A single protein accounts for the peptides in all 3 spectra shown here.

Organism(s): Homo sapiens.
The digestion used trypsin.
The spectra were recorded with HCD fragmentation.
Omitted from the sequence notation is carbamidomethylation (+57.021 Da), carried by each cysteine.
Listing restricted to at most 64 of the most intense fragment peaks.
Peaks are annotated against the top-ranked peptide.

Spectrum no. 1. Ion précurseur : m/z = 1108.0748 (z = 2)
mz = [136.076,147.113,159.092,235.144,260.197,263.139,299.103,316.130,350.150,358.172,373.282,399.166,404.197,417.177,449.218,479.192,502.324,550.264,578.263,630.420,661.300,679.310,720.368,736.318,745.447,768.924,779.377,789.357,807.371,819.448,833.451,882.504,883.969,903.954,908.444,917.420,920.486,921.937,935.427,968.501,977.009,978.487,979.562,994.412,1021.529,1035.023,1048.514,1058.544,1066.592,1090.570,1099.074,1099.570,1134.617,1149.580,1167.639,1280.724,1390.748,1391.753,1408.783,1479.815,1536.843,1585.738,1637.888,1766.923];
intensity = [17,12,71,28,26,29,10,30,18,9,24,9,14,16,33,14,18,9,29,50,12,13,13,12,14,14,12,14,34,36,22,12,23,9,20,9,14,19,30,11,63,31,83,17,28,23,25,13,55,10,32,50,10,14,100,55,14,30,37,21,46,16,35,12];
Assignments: 147.113 is y1 +K, 260.197 is y2 +L, 373.282 is y3 +I, 502.324 is y4 +E, 630.420 is y5 +K, 745.447 is y6 +D, 882.504 is y7 +H, 979.562 is y8 +P, 1066.592 is y9 +S, 1167.639 is y10 +T, 1280.724 is y11 +I, 1408.783 is y12 +Q, 1479.815 is y13 +A, 1536.843 is y14 +G, 768.924 is y14^2, 1637.888 is y15 +T, 819.448 is y15^2, 1766.923 is y16 +E, 883.969 is y16^2, 977.009 is y17^2 +W, 1058.544 is y18^2 +Y, 263.139 is b2 +VY, 449.218 is b3 +W, 578.263 is b4 +E, 679.310 is b5 +T, 807.371 is b7 +GA, 935.427 is b8 +Q, 1048.514 is b9 +I, 1585.738 is b14, 921.937 is b16^2 +KE, 978.487 is b17^2 +I, 1035.023 is b18^2 +L, 1391.753 is y12-17, 968.501 is y17-17^2, 661.300 is b5-18, 789.357 is b7-18, 917.420 is b8-18, 235.144 is a2, 550.264 is a4, 779.377 is a7, 1099.074 is precursor-18^2, 1099.570 is precursor-17^2, 316.130 is int. WE, 350.150 is int. YW, 358.172 is int. TGAQ, 399.166 is int. WET-18, 417.177 is int. WET, 479.192 is int. YWE, 720.368 is int. PHDKEI, 136.076 is immonium Y, 159.092 is immonium W
Top candidate: VYWETGAQITSPHDKEILK
Estimated confidence: 99%

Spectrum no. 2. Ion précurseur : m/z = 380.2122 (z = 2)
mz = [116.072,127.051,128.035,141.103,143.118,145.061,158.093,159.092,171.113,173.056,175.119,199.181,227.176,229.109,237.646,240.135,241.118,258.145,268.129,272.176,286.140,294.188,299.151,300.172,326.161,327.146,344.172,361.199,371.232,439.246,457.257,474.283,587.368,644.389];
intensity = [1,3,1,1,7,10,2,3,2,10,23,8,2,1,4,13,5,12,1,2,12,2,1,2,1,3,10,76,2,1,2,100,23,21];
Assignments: 175.119 is y1 +R, 361.199 is y2 +W, 474.283 is y3 +I, 587.368 is y4 +L, 294.188 is y4^2, 644.389 is y5 +G, 173.056 is b2 +N(deam)G, 286.140 is b3 +L, 158.093 is y1-17, 344.172 is y2-17, 457.257 is y3-17, 268.129 is b3-18, 145.061 is a2, 258.145 is a3, 143.118 is int. GL-28, 171.113 is int. GL, 199.181 is int. LI-28, 227.176 is int. LI, 272.176 is int. IW-28, 300.172 is int. IW, 159.092 is immonium W
Top candidate: N(deam)GLIWR
Estimated confidence: 99%

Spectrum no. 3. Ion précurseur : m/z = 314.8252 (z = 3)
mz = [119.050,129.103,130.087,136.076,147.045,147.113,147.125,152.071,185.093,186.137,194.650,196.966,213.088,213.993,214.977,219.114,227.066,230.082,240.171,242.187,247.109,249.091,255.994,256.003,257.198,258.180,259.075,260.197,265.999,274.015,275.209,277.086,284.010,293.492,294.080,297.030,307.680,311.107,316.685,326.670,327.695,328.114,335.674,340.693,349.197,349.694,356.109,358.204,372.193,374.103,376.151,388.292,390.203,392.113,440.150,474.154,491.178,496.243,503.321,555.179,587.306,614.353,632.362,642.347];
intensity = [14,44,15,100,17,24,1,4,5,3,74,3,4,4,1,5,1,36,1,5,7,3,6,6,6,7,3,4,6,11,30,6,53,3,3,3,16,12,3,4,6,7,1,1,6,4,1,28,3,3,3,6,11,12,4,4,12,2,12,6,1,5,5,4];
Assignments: 147.113 is y1 +K, 275.209 is y2 +K, 388.292 is y3 +L, 194.650 is y3^2, 503.321 is y4 +D, 632.362 is y5 +E, 316.685 is y5^2, 390.203 is y6^2 +M(ox), 311.107 is b2 +YM(ox), 440.150 is b3 +E, 555.179 is b4 +D, 129.103 is y1-18, 130.087 is y1-17, 257.198 is y2-18, 258.180 is y2-17, 186.137 is y3-17^2, 614.353 is y5-18, 307.680 is y5-18^2, 358.204 is y6-64^2, 247.109 is b2-64, 376.151 is b3-64, 491.178 is b4-64, 293.492 is precursor-64^3, 242.187 is int. LK, 249.091 is int. M(ox)E-28, 259.075 is int. M(ox)E-18, 277.086 is int. M(ox)E, 374.103 is int. M(ox)ED-18, 392.113 is int. M(ox)ED, 136.076 is immonium Y
Top candidate: YM(ox)EDLKK
Estimated confidence: 99%

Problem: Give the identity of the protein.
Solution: Glucose 1,6-bisphosphate synthase (PGM2L1, Q6PCE3).

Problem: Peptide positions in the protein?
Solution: VYWETGAQITSPHDKEILK (186-204), YMEDLKK (239-245), NGLIWR (615-620).

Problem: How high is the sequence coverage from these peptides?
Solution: The protein has 622 residues and they cover 32 of them (5%).